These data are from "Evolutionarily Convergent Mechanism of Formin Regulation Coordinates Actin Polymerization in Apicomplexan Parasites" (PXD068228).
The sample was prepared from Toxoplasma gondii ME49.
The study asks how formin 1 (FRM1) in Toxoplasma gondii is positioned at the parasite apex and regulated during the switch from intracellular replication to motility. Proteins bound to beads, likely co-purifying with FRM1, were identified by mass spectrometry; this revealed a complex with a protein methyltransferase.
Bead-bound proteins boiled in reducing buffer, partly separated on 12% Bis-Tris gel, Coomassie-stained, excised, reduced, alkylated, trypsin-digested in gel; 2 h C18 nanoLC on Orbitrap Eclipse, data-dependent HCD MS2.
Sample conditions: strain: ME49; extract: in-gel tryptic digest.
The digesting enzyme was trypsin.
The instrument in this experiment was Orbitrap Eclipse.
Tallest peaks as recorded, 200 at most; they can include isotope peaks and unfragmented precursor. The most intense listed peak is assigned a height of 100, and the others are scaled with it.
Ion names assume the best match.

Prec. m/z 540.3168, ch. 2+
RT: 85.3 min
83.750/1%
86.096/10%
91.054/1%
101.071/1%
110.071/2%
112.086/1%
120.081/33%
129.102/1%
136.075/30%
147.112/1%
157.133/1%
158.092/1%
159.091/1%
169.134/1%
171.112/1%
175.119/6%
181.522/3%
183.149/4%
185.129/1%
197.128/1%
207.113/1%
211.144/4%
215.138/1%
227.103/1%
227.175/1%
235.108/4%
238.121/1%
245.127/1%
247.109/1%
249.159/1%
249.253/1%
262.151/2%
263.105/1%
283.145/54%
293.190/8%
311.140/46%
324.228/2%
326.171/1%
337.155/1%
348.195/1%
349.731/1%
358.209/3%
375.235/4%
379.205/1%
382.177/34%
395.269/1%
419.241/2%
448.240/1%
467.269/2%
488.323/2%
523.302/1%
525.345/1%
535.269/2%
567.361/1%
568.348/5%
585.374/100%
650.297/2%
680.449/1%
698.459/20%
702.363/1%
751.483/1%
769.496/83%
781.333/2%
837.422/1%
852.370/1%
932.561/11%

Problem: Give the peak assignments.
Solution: 175.119 [y1+]; 262.151 [y2+]; 375.235 [y3+]; 488.323 [y4+]; 585.374 [y5+]; 293.190 [y5++]; 698.459 [y6+]; 349.731 [y6++]; 769.496 [y7+]; 932.561 [y8+]; 311.140 [b2+]; 382.177 [b3+]; 158.092 [y1-NH3+]; 245.127 [y2-NH3+]; 358.209 [y3-NH3+]; 567.361 [y5-H2O+]; 568.348 [y5-NH3+]; 680.449 [y6-H2O+]; 751.483 [y7-H2O+]; 283.145 [a2+]; 157.133 [internal AL-CO]; 183.149 [internal LP-CO]; 185.129 [internal AL]; 207.113 [internal YA-CO]; 211.144 [internal LP]; 227.175 [internal IL]; 235.108 [internal YA]; 324.228 [internal LPI]; 348.195 [internal YAL]; 395.269 [internal ALPI]; 86.096 [imm L/I]; 112.086 [imm R-NH3]; 120.081 [imm F]; 136.075 [imm Y]

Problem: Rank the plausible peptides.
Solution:
#1 FYALPILSR (very strong, 99%)

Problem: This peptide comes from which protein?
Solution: Cytochrome p450 superfamily protein (TGME49_315770, S8EQL7), residues 424 to 432.

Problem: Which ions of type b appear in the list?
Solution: b2 and b3.